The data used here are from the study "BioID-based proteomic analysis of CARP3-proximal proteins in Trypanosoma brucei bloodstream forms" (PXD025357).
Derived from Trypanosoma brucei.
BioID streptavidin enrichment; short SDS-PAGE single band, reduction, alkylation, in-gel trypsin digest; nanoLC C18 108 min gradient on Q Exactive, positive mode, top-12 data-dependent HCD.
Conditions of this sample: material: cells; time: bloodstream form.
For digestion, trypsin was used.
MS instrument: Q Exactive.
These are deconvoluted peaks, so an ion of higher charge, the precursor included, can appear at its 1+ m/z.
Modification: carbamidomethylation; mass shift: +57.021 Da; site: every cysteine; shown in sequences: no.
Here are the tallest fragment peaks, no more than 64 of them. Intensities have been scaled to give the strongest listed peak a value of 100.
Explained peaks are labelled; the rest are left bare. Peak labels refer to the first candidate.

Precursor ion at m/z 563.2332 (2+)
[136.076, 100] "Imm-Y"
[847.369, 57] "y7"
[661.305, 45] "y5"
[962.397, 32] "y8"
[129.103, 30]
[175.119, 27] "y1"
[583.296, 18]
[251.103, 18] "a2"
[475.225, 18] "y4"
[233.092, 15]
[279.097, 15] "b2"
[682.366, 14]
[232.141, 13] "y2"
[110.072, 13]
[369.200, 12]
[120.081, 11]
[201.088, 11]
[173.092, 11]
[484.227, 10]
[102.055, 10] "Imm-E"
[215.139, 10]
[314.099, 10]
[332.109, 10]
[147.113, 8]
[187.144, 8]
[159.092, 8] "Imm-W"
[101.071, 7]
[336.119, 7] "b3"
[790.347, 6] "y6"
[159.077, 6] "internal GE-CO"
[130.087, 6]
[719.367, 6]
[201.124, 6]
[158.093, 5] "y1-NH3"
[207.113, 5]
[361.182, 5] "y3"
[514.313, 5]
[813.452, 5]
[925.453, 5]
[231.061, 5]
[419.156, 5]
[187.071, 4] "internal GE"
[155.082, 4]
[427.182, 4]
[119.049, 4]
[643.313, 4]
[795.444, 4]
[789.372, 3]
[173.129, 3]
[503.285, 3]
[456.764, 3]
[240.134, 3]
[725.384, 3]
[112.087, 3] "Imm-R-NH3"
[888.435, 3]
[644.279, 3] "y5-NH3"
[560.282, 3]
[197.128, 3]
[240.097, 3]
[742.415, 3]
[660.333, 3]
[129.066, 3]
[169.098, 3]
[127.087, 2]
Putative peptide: YDGEWNEGR (99%)
Mods: none
Elemental formula: C48H64N14O18
Explained intensity: 55%
Bond coverage: 8 of 8
From protein: MORN repeat-containing protein 1 (Tb06.26G9.330, Q587D3)